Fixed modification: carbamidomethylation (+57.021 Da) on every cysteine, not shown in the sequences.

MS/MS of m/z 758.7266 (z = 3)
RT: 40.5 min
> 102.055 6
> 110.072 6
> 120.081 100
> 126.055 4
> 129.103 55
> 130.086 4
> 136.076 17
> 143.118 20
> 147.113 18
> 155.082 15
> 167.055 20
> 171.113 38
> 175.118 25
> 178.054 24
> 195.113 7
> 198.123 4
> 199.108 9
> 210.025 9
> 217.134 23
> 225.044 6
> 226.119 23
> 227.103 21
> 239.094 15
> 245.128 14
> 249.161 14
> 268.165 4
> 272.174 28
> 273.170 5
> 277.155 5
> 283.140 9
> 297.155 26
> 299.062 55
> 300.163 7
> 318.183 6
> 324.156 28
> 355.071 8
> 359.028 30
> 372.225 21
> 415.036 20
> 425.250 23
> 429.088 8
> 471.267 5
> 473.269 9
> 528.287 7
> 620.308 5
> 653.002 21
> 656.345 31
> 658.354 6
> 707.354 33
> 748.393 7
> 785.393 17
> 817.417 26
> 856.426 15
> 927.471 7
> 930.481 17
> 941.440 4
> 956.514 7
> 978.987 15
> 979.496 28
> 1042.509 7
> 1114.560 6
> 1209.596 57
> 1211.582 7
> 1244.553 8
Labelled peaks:
  175.118 y1 +R
  471.267 y5
  528.287 y6 +G
  300.163 y7^2+ +A
  656.345 y8 +G
  785.393 y9 +E
  856.426 y10 +A
  927.471 y11 +A
  1209.596 y15
  817.417 y20^2+
  930.481 y22^2+ +PE
  978.987 y23^2+ +P
  653.002 y23^3+
  171.113 b2 +AV
  318.183 b3 +F
  979.496 b23^2+
  143.118 a2
  226.119 internal-PGA
  283.140 internal-PGGA
  297.155 internal-PGAA
  324.156 internal-PPE
  425.250 internal-PGAAK
  102.055 imm E
  120.081 imm F
Candidates, best first:
* AVFPPEPGAAKPGGAAAEGAGPGAAR	99%
Monoisotopic mass: 2273.1553 Da
Precursor error: +1.2 ppm
Observed mass: 2273.158 Da

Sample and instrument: Organism of origin: Homo sapiens. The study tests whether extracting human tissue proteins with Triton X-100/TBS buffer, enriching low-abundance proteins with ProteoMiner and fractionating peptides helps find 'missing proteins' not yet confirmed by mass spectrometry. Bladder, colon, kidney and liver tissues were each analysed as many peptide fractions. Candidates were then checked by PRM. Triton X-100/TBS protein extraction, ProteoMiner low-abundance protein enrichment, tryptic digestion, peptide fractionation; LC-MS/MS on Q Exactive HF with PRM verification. Conditions of this sample: material: colon tissue; method: LC-MS/MS, Q Exactive HF. The digesting enzyme was trypsin. Spectra were acquired by HCD fragmentation.